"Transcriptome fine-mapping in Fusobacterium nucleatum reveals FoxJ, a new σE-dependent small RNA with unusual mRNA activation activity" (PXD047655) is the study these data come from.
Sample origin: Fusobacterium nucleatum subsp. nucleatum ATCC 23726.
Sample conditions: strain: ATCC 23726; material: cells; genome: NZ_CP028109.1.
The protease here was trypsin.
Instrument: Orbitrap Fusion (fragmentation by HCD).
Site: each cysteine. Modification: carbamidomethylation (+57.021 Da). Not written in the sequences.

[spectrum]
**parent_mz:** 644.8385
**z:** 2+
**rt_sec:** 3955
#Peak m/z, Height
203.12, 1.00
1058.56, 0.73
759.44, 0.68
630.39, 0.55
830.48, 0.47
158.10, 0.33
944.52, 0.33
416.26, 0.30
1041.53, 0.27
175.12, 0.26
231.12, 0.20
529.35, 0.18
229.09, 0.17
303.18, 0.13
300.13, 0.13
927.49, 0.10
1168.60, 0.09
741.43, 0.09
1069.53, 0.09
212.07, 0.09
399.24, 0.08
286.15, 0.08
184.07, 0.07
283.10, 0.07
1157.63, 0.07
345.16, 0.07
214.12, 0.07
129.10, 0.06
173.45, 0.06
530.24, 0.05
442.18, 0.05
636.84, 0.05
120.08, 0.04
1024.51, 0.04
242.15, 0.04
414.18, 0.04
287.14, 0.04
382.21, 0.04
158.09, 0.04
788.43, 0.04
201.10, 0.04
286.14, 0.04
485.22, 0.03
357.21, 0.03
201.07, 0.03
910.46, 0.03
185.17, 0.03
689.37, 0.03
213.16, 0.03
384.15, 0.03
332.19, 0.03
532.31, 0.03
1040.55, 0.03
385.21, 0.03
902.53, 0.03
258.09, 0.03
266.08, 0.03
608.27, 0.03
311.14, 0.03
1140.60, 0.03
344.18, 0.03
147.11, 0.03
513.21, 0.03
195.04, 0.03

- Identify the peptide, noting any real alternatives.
  * MVNNAETILQR (99%)

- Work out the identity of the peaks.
  158.09 is y1-NH3, 175.12 is y1, 201.10 is internal NN-CO, 203.12 is a2, 214.12 is internal VN, 229.09 is internal NN, 231.12 is b2, 242.15 is internal LQ, 286.15 is y2-NH3, 300.13 is internal NNA, 303.18 is y2, 344.18 is internal ETI, 345.16 is b3, 399.24 is y3-NH3, 416.26 is y3, 442.18 is b4-NH3, 513.21 is b5-NH3, 529.35 is y4, 530.24 is b5, 630.39 is y5, 741.43 is y6-H2O, 759.44 is y6, 830.48 is y7, 927.49 is y8-NH3, 944.52 is y8, 1040.55 is y9-H2O, 1041.53 is y9-NH3, 1058.56 is y9, 1140.60 is y10-NH3, 1157.63 is y10

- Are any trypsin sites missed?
  The peptide contains none.

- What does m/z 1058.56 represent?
  You are looking at y9 at m/z 1058.56, which corresponds to the last 9 residues (NNAETILQR), charge 1+.